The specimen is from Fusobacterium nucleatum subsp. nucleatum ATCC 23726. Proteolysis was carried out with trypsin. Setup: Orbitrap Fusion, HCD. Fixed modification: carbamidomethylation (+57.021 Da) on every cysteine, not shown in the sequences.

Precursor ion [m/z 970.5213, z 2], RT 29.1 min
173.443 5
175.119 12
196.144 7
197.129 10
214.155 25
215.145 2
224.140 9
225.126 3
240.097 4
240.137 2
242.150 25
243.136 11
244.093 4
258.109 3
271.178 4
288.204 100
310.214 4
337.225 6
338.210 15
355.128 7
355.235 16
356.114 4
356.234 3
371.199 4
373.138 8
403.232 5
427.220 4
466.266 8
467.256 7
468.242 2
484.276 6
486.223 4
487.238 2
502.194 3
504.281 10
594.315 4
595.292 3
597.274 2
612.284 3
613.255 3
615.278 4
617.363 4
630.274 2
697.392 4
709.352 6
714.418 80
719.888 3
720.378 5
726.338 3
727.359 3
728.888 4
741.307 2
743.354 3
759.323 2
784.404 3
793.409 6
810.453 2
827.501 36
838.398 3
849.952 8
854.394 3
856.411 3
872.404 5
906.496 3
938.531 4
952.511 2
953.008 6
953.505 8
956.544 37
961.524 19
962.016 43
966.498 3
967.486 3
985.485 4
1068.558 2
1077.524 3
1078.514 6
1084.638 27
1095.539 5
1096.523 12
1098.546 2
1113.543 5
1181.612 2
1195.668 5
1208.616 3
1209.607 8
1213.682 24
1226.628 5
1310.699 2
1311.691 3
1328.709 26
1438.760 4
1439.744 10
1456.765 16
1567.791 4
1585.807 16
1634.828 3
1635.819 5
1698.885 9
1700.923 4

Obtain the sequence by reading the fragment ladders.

The neutral mass of the precursor (m/z 970.5213, 2+) is 1939.028 Da.

Beginning at water plus a proton (19.018), read the y ions from the C-terminus:
y1 175.119: +156.101 = R
y2 288.204: +113.085 = L/I
y3 403.232: +115.028 = D
y4 504.281: +101.049 = T
y5 617.363: +113.082 = L/I
y6 714.418: +97.055 = P
y7 827.501: +113.083 = L/I
y8 956.544: +129.043 = E
y9 1084.638: +128.094 = K
y10 1213.682: +129.044 = E
y11 1328.709: +115.027 = D
y12 1456.765: +128.056 = Q
y13 1585.807: +129.042 = E
y14 1698.885: +113.078 = L/I
Last y -> MH+ (whole peptide): 241.15 = a gap, perhaps L/I + Q

b-ion series, N-terminus onward, starting at 1.007 (a proton):
b2 242.150: +241.143 = a gap, perhaps L/I + Q
b3 355.235: +113.085 = L/I
b4 484.276: +129.041 = E
b6 727.359: +243.083 = a gap, perhaps D + Q, or E + N, or G + W
b7 856.411: +129.052 = E
b9 1113.543: +257.132 = a gap, perhaps A + W, or E + K, or R + T
b10 1226.628: +113.085 = L/I

So far the sequence reads <241.143>LEQDEKELPLTDLR, with masses in place of the unread parts. L stands for leucine or isoleucine, which have the same mass.

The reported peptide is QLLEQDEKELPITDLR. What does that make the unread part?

The gap of 241.143 is QL, calculated 241.143.
Its calculated mass is 1939.026 Da, and the precursor gives 1939.028.

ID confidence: 99%
Labelled peaks: 175.119 y1 +R; 288.204 y2 +L; 403.232 y3 +D; 504.281 y4 +T; 617.363 y5 +I; 714.418 y6 +P; 827.501 y7 +L; 956.544 y8 +E; 1084.638 y9 +K; 1213.682 y10 +E; 1328.709 y11 +D; 1456.765 y12 +Q; 728.888 y12++; 1585.807 y13 +E; 793.409 y13++; 1698.885 y14 +L; 849.952 y14++; 906.496 y15++ +L; 242.150 b2 +QL; 355.235 b3 +L; 484.276 b4 +E; 727.359 b6 +QD; 856.411 b7 +E; 1113.543 b9 +KE; 1226.628 b10 +L; 271.178 y2-NH3; 697.392 y6-NH3; 938.531 y8-H2O; 1195.668 y10-H2O; 1310.699 y11-H2O; 1311.691 y11-NH3; 1438.760 y12-H2O; 1439.744 y12-NH3; 719.888 y12-H2O++; 720.378 y12-NH3++; 1567.791 y13-H2O; 784.404 y13-H2O++; 224.140 b2-H2O; 225.126 b2-NH3; 337.225 b3-H2O; 338.210 b3-NH3; 466.266 b4-H2O; 467.256 b4-NH3; 709.352 b6-H2O; 838.398 b7-H2O; 966.498 b8-H2O; 1095.539 b9-H2O; 1096.523 b9-NH3; 1208.616 b10-H2O; 1209.607 b10-NH3; 1634.828 b14-H2O; 1635.819 b14-NH3; 214.155 a2; 961.524 p-H2O++; 962.016 p-NH3++; 240.097 int(EQ-H2O); 243.136 int(LE); 244.093 int(QD); 258.109 int(EQ); 355.128 int(EQD-H2O); 373.138 int(EQD); 427.220 int(PITD); 486.223 int(LEQD)